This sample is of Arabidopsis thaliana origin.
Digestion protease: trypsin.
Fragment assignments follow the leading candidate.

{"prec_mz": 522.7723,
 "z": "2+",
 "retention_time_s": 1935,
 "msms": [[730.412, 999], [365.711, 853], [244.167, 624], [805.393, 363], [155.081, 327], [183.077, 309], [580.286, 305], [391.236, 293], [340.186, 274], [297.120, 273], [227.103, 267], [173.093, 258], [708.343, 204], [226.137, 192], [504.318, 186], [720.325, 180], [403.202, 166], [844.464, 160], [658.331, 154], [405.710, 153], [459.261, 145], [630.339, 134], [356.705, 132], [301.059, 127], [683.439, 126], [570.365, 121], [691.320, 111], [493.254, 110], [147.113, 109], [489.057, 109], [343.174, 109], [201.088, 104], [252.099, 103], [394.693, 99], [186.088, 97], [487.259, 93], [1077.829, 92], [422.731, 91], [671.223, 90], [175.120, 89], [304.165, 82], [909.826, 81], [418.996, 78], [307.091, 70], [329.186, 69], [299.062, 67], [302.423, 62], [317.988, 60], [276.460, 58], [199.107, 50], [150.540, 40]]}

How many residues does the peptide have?
The peptide has 9 residues.

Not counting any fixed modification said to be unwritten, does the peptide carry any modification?
No, none to report.

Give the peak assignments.
| m/z | ion |
|---|---|
| 147.11 | y1 +K |
| 244.17 | y2 +P |
| 391.24 | y3 +F |
| 504.32 | y4 +L |
| 730.41 | y6 +PE |
| 365.71 | y6 2+ |
| 844.46 | y7 +N |
| 422.73 | y7 2+ |
| 201.09 | b2 +EA |
| 356.71 | y6-H2O 2+ |
| 183.08 | b2-H2O |
| 297.12 | b3-H2O |
| 173.09 | a2 |
| 186.09 | internal AN |
| 199.11 | internal PE-CO |
| 227.10 | internal PE |
| 340.19 | internal PEL |
| 487.26 | internal PELF |

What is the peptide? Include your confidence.
- EANPELFPK - almost certain
Probably mixed in: GERPAFTPQSGNFR (3+, m/z 521.93): y1 175.12, b3 343.17, y4 493.25, y5 580.29, b6 658.33, y6 708.34, y7 805.39